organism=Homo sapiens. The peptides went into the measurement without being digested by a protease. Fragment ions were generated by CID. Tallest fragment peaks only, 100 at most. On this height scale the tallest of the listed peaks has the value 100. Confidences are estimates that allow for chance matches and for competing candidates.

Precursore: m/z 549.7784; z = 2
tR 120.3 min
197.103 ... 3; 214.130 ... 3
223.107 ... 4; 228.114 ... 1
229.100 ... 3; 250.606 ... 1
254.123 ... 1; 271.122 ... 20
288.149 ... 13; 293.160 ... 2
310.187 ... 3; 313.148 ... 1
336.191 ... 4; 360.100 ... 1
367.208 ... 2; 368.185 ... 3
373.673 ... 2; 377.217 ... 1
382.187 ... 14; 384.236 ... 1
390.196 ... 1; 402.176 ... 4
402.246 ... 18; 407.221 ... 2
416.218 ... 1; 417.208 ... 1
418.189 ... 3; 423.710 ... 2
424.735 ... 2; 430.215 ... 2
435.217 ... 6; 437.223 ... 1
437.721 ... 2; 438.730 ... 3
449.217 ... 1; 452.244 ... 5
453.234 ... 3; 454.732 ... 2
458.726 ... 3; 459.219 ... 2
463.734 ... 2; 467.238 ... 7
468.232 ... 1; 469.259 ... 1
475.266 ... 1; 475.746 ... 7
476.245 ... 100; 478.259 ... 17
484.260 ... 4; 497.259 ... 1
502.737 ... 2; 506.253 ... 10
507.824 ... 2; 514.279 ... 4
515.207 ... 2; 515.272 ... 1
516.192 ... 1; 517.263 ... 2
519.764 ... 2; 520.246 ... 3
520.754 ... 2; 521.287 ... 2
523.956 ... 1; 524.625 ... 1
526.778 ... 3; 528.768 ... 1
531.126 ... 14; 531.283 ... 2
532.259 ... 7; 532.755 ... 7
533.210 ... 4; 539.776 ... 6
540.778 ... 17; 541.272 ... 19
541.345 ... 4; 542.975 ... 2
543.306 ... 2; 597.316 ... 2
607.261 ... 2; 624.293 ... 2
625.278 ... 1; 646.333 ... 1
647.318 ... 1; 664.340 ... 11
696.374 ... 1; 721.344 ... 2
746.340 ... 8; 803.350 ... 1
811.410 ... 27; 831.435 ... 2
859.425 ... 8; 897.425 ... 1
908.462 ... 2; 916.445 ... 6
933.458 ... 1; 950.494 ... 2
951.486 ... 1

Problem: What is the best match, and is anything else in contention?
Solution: MRFDGRLGF [confident]

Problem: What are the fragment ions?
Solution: {"y2": 223.11, "y3": 336.19, "y6": 664.34, "y7": 811.41, "y8++": 484.26, "b2": 288.15, "b3": 435.22, "b5": 607.26, "b6++": 382.19, "b7++": 438.73, "b8++": 467.24, "y4-NH3": 475.27, "y6-H2O": 646.33, "y6-NH3": 647.32, "y8-NH3++": 475.75, "b2-NH3": 271.12, "b3-H2O": 417.21, "b3-NH3": 418.19, "b6-NH3": 746.34, "b6-NH3++": 373.67, "b7-NH3": 859.43, "b7-NH3++": 430.22, "b8-NH3": 916.45, "b8-NH3++": 458.73, "a3": 407.22, "prec-H2O++": 540.78, "internal GR": 214.13, "internal GRLG": 384.24}

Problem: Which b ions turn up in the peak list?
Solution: b2, b3, b5, b6, b7 and b8.

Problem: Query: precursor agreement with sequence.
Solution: m/z calculated: 549.7793. Resulting error: -1.6 ppm.